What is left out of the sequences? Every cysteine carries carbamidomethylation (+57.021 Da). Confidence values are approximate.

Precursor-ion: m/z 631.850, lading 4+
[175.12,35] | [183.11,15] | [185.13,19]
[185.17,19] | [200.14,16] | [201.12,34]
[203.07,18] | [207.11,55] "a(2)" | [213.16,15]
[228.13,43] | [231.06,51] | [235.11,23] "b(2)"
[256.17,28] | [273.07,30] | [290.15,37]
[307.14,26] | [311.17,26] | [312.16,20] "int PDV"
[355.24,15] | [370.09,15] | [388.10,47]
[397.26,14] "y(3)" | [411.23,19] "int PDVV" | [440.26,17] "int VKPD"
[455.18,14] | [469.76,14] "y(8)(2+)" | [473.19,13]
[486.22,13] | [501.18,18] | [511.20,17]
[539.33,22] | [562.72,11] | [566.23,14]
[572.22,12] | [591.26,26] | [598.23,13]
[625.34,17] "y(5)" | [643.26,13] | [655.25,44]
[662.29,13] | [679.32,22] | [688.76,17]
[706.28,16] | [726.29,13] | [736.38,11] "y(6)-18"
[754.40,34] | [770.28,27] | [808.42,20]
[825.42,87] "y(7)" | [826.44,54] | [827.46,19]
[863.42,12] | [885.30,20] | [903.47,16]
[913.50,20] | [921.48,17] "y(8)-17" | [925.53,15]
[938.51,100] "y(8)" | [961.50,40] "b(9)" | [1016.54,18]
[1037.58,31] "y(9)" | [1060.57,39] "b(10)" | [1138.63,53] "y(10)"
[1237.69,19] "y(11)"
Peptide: FSTSVKPDVVVQVTVLAENNHIK
Estimated confidence: secure
Other candidates: none in contention
Monoisotopic mass: 2523.3697 Da
Share of listed intensity explained: 35%
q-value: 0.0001
Protein match: Phosphorylase b kinase regulatory subunit alpha, liver isoform (PHKA2, P46019)
Observed mass: 2523.371 Da

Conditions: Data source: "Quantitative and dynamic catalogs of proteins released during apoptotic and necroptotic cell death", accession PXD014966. Sampled organism(s): Homo sapiens. Sample details: time: 7 h; method: label-free. Protease for the digest: trypsin. Precursor fragmentation: HCD.